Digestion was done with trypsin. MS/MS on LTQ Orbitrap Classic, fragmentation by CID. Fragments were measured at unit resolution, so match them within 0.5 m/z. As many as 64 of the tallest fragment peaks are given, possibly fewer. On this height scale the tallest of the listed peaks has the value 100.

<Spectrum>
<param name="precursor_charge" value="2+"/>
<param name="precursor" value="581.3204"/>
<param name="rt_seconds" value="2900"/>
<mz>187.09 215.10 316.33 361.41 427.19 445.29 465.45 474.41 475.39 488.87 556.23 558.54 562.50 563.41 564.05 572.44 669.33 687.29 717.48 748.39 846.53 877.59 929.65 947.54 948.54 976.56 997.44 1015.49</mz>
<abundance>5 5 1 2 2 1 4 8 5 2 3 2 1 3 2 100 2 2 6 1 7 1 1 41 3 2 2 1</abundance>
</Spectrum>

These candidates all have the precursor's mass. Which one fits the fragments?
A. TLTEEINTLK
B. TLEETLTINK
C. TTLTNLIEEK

A, TLTEEINTLK. Ion matches (b and y): 11 for A, 6 for B and 3 for C.

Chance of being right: 0.99
Marked peaks: y6+ (717.48), y7+ (846.53), y8+ (947.54), y8++ (474.41), b2+ (215.10), y8-H2O++ (465.45), b5-H2O+ (556.23), a2+ (187.09), parent-H2O++ (572.44), y8+ 13C (948.54)